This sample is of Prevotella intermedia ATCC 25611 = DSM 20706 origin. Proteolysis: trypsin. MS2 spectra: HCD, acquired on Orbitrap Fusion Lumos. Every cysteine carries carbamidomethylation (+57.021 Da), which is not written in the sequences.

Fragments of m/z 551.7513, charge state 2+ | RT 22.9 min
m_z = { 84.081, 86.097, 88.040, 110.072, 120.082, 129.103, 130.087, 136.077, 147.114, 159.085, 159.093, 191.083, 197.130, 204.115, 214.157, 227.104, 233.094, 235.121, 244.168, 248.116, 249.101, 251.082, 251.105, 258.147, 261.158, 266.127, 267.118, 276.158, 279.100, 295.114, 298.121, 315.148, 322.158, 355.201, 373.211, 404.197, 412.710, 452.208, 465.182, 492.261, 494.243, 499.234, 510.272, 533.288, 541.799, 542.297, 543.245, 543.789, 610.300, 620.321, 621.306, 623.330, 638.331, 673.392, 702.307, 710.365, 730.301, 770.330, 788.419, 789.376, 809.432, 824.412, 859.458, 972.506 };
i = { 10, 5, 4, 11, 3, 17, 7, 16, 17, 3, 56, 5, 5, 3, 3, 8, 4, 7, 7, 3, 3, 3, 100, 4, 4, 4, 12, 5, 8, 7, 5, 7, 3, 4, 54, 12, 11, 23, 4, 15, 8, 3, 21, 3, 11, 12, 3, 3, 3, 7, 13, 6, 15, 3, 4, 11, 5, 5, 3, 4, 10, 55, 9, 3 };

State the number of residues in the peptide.
8 amino acid residues.

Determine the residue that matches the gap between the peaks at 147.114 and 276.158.
Between the peaks lies a gap of 129.044, matching glutamate (E), for which the residue mass is 129.043.

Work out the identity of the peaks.
147.11 -> y1, 276.16 -> y2, 373.21 -> y3, 510.27 -> y4, 638.33 -> y5, 824.41 -> y6, 412.71 -> y6++, 494.24 -> y7++, 279.10 -> b2, 465.18 -> b3, 730.30 -> b5, 129.10 -> y1-H2O, 130.09 -> y1-NH3, 258.15 -> y2-H2O, 355.20 -> y3-H2O, 492.26 -> y4-H2O, 620.32 -> y5-H2O, 621.31 -> y5-NH3, 404.20 -> y6-NH3++, 88.04 -> a1, 251.11 -> a2, 702.31 -> a5, 543.25 -> prec-NH3++, 227.10 -> internal-PE, 235.12 -> internal-HP, 266.13 -> internal-QH, 315.15 -> internal-WQ, 452.21 -> internal-WQH, 84.08 -> K-NH3 immonium, 110.07 -> H immonium, 136.08 -> Y immonium, 159.09 -> W immonium

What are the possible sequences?
DYWQHPEK
ID confidence: 99%